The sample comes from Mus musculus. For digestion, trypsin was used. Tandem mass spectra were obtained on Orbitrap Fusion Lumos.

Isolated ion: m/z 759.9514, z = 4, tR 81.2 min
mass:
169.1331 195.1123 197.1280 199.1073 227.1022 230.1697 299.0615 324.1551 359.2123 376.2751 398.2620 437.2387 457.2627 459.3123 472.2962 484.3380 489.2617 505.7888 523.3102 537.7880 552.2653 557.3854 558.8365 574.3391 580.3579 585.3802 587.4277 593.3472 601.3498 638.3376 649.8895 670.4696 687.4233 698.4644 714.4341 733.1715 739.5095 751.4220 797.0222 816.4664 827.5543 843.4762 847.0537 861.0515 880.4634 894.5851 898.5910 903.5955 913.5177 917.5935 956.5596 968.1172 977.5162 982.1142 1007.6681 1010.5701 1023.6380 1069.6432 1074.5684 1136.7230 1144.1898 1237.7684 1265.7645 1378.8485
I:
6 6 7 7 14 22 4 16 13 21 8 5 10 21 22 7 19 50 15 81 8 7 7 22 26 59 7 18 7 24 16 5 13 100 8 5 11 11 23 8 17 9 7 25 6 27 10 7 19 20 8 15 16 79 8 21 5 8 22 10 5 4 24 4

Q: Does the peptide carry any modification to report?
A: Yes, it is modified: a TMT 6/10/11-plex tag on the N-terminus, a TMT 6/10/11-plex tag on K9, oxidation on M19 and a TMT 6/10/11-plex tag on K20.

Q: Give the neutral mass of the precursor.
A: Multiplying (m/z − 1.00728) by 4 gives a neutral mass of 3035.776 Da.

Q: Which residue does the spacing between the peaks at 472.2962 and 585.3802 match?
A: The spacing of 113.0840 matches leucine or isoleucine (L/I), whose residue mass is 113.0841.

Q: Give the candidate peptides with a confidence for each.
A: [+229.1629]-ELLLPVLIK[+229.1629]DQLEPPEIDM[+15.9949]K[+229.1629] (0.99)

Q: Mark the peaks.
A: y1+ 376.2751; y2+ 523.3102; y3+ 638.3376; y4+ 751.4220; y5+ 880.4634; y6+ 977.5162; y6++ 489.2617; y7+ 1074.5684; y7++ 537.7880; b1+ 359.2123; b2+ 472.2962; b3+ 585.3802; b4+ 698.4644; b6+ 894.5851; b7+ 1007.6681; b9++ 739.5095; b10++ 797.0222; b11++ 861.0515; b12++ 917.5935; b13++ 982.1142; y2-CH4SO+ 459.3123; y3-CH4SO+ 574.3391; y4-CH4SO+ 687.4233; y5-CH4SO+ 816.4664; y6-CH4SO+ 913.5177; y6-CH4SO++ 457.2627; y7-CH4SO+ 1010.5701; y7-CH4SO++ 505.7888; a3+ 557.3854; a4+ 670.4696; internal PV-CO 169.1331; internal PP 195.1123; internal PV 197.1280; internal EP-CO 199.1073; internal EP 227.1022; internal EPP 324.1551; internal LEPP 437.2387; internal PPEID 552.2653; internal K[+229.1629]DQ 601.3498; internal IK[+229.1629]DQ 714.4341; cleaved tag 230.1697

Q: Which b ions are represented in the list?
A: b1, b2, b3, b4, b6, b7, b9, b10, b11, b12 and b13.